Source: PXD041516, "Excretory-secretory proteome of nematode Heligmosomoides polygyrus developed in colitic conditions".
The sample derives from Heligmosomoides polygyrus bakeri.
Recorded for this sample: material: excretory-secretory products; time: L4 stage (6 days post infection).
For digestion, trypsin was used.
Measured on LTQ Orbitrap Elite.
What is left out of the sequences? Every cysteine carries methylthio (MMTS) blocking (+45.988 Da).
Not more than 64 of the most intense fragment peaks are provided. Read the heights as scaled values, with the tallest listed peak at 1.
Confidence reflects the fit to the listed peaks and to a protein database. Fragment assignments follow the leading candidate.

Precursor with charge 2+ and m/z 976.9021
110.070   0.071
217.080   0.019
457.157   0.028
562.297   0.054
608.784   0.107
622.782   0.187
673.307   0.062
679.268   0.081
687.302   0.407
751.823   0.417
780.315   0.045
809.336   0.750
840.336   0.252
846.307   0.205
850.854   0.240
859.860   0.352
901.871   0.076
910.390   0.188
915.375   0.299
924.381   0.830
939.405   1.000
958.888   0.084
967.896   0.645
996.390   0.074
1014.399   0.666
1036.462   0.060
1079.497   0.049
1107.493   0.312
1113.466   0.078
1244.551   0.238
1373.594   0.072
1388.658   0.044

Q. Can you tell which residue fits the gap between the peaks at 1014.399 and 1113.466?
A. Observed difference: 99.067. Matching residue: valine (V). Residue mass: 99.068.

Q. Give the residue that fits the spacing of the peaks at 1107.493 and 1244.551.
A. That is a gap of 137.058, so it matches histidine (H) (residue mass 137.059).

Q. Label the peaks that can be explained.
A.
| m/z | ion |
|---|---|
| 110.070 | Imm-H |
| 217.080 | y(2)-H2O |
| 562.297 | b(4) |
| 622.782 | b(10) 2+ |
| 679.268 | int. PAHEED |
| 687.302 | b(11) 2+ |
| 751.823 | b(12) 2+ |
| 809.336 | b(13) 2+ |
| 840.336 | b(6) |
| 846.307 | y(7) |
| 850.854 | b(14)-H2O 2+ |
| 859.860 | b(14) 2+ |
| 915.375 | b(15)-H2O 2+ |
| 924.381 | b(15) 2+ |
| 939.405 | b(7) |
| 967.896 | precursor-H2O 2+ |
| 996.390 | y(9)-H2O |
| 1014.399 | y(9) |
| 1036.462 | b(8) |
| 1079.497 | a(9) |
| 1107.493 | b(9) |
| 1113.466 | y(10) |
| 1244.551 | b(10) |
| 1373.594 | b(11) |

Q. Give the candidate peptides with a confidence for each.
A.
1. RYLECEVPAHEEDTES | very high, 99%

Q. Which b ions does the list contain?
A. b4, b6, b7, b8, b9, b10, b11, b12, b13, b14 and b15.

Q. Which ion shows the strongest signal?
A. That's b(7) at m/z 939.405, in other words the first 7 residues (RYLECEV), charge 1+.